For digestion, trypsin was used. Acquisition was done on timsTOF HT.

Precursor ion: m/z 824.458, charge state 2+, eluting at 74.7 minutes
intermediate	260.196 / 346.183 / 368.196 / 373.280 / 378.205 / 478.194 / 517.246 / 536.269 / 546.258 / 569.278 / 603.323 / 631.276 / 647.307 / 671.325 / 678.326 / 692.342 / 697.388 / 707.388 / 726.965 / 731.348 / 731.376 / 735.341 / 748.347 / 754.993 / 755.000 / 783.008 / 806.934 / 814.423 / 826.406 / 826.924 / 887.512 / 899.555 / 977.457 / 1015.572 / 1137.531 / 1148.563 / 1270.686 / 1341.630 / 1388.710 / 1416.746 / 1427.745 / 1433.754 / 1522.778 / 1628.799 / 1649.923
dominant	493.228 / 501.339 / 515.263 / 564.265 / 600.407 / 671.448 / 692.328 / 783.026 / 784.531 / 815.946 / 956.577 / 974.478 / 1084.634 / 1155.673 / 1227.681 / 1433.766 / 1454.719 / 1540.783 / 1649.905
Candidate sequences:
  TLYDAQGDLAVQIIK (prob. 99%)
Modified residues: none
Elemental formula: C74H122N18O24
Intensity explained: 48%
Backbone bonds with an ion: 12 of 14
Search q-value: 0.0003
Neutral mass: 1646.901 Da
Residues the ladder does not order: T1-L2, I14-K15
Fragment assignments: 260.196: y2, 373.280: y3, 501.339: y4, 600.407: y5, 671.448: y6, 784.531: y7, 899.555: y8, 956.577: y9, 1084.634: y10, 1155.673: y11, 1270.686: y12, 1433.766: y13, 378.205: b3, 493.228: b4, 564.265: b5, 692.328: b6, 977.457: b9, 1388.710: b13, 1416.746: y13-NH3, 546.258: b5-H2O, 536.269: a5, 815.946: precursor-NH3++, 478.194: internal-YDAQ